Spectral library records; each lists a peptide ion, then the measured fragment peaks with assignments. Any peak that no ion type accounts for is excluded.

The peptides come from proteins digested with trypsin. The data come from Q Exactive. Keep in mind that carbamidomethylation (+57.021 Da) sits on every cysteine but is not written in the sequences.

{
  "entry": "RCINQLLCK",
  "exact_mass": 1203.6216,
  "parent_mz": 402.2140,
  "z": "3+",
  "masses": [101.07, 112.09, 129.10, 130.09, 133.04, 147.11, 202.11, 246.13, 272.64, 274.12, 289.14, 290.12, 300.11, 307.14, 317.14, 420.23, 430.22, 516.27, 527.24, 533.31, 544.27, 655.30, 672.33],
  "heights": [18, 14, 43, 32, 28, 46, 6, 14, 5, 24, 22, 16, 10, 100, 71, 59, 37, 8, 8, 15, 40, 43, 21],
  "ann": ["imm. Q", "imm. R-NH3", "y1-H2O", "y1-NH3", "imm. C(cam)", "y1", "y3-NH3²⁺", "CI-CO internal", "b4²⁺", "CI internal", "a2", "y2-NH3", "b2-NH3", "y2", "b2", "y3", "b3", "a4", "b4-NH3", "y4", "b4", "b5-NH3", "b5"]
}
Estimated probability: 99%